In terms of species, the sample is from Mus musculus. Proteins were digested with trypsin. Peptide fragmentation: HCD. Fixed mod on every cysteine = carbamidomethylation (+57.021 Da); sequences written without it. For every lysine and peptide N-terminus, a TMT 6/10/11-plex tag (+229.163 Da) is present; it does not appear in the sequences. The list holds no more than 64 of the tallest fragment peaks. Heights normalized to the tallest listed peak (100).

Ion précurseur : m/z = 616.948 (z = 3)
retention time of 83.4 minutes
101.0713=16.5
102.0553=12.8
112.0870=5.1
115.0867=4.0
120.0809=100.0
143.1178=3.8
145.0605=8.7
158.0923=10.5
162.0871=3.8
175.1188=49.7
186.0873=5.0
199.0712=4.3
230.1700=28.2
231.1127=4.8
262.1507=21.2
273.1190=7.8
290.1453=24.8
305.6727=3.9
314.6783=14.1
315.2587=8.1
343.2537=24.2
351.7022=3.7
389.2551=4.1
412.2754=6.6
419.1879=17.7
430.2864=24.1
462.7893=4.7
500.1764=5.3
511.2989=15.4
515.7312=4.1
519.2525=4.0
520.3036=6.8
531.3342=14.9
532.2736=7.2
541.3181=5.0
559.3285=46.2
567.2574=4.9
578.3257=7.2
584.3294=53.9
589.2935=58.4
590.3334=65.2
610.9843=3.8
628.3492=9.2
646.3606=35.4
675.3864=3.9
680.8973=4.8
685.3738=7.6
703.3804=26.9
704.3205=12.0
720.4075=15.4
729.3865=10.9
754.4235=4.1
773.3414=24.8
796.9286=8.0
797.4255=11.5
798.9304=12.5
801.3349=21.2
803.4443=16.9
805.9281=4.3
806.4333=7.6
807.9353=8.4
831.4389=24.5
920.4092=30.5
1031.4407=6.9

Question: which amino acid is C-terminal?
Residue: arginine (R).

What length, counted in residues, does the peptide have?
14 amino acid residues.

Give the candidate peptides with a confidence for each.
1) ISESGQFS(ph)DGLEDR (99%)

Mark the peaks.
imm. Q at 101.0713; imm. E at 102.0553; imm. R-NH3 at 112.0870; imm. F at 120.0809; SG internal at 145.0605; y1-NH3 at 158.0923; y1 at 175.1188; GQ internal at 186.0873; whole tag at 230.1700; y2-NH3 at 273.1190; y2 at 290.1453; a1 at 315.2587; b1 at 343.2537; b2-H2O at 412.2754; y3 at 419.1879; b2 at 430.2864; a3 at 531.3342; y4 at 532.2736; b3-H2O at 541.3181; b3 at 559.3285; y5 at 589.2935; b4-H2O at 628.3492; b4 at 646.3606; a5 at 675.3864; b5-H2O at 685.3738; b5 at 703.3804; y6 at 704.3205; y7-H3PO4 at 773.3414; a6 at 803.4443; b6 at 831.4389; y8-H3PO4 at 920.4092

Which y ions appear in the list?
y1, y2, y3, y4, y5 and y6.

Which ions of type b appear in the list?
b1, b2, b3, b4, b5 and b6.

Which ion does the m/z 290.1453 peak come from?
m/z 290.1453 is labelled y2, which refers to the last 2 residues (DR), charge 1+.

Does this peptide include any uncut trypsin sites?
None present.